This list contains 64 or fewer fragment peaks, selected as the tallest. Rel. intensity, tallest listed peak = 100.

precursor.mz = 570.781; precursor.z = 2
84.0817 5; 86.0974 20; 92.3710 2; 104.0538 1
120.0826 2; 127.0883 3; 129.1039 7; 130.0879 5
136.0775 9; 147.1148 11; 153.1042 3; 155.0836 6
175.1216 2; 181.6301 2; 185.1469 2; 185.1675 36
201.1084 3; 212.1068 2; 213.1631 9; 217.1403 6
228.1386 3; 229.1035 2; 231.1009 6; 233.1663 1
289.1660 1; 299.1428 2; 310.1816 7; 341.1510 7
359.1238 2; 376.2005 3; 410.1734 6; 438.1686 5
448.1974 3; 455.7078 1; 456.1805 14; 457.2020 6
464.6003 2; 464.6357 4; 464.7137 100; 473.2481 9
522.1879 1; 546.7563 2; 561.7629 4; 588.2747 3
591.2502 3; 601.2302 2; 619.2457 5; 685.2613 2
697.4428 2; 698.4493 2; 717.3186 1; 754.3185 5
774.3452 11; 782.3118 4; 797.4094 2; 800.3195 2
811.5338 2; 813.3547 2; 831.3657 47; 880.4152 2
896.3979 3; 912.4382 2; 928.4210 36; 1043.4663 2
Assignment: LVPGGEDYYK
Estimated probability: 99%
Could also be: none close
Mods: none | Formula: C53H77N11O17 | Matched intensity: 77% | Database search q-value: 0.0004 | Residues whose order the peaks leave open: L1-V2
Assigned peaks: y8++ = 464.7137, y7 = 831.3657, y8 = 928.4210, a2 = 185.1675, imm(L/I) = 86.0974, internal PGGED = 456.1805, y1 = 147.1148, y6 = 774.3452, imm(Y) = 136.0775, y3 = 473.2481, b2 = 213.1631, internal PGGE = 341.1510, y1-H2O = 129.1039, y2 = 310.1816, internal PG = 155.0836, internal PGGEDY = 619.2457, y1-NH3 = 130.0879, imm(K-NH3) = 84.0817, y4 = 588.2747, internal PG-CO = 127.0883, y7-H2O = 813.3547, internal PGG = 212.1068, internal GGED = 359.1238, y5 = 717.3186, y8-H2O++ = 455.7078

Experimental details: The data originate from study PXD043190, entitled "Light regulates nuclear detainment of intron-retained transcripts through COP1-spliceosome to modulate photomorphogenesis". Derived from Arabidopsis thaliana. Sample conditions: genotype: DCS3 overexpression (HA tag); treatment: immunoprecipitation bait DCS3 (HA tag). Cleaved with trypsin. The fragmentation method was HCD, and the measurements were made on Orbitrap Fusion.